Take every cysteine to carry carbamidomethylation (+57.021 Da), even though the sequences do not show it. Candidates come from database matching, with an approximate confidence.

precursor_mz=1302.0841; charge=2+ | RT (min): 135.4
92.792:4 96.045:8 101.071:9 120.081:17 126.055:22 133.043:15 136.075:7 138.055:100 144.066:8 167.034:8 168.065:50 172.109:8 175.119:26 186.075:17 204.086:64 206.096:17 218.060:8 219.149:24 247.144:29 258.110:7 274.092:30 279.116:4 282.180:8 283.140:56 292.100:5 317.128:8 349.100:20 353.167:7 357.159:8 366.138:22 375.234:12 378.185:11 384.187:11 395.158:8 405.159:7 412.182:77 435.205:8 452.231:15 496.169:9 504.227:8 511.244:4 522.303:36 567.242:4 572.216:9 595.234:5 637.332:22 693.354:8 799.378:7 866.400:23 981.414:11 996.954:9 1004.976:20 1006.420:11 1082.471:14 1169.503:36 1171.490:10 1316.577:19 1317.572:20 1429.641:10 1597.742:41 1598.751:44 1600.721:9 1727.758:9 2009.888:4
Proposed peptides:
1. VFMGCPGQEPALFSTDNDDFTVR: 99%
PTMs: only the fixed ones; Molecular formula: C113H167N29O38S2; Calculated monoisotopic mass: 2602.1468 Da; Mass error: +2.6 ppm; Matched intensity: 55%; Bond coverage: 15 of 22; Source protein: Cadherin-3 (CDH3, P22223); Measured neutral mass: 2602.154 Da; Residues the ladder does not order: V1-F2, P6-E9, P10-A11, N17-D18, T21-V22
What each peak is: internal PGQE (412.182); internal PGQ (283.140); y14+i (1598.751); y14 (1597.742); y4 (522.303); y10 (1169.503); b2 (247.144); y1 (175.119); a2 (219.149); y7 (866.400); y5 (637.332); y11+i (1317.572); internal MGC (349.100); y18²⁺ (1004.976); y11 (1316.577); immonium F (120.081); immonium C(cam) (133.043); y9 (1082.471); y3 (375.234); b9 (1006.420); b3 (378.185); y8 (981.414); y12 (1429.641); internal FMGC (496.169); immonium Q (101.071); internal PAL (282.180); b4 (435.205); y14²⁺ (799.378); b5 (595.234); a5 (567.242)

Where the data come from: The sample was taken from Homo sapiens. Digestion of the proteins employed trypsin. The fragmentation method was HCD.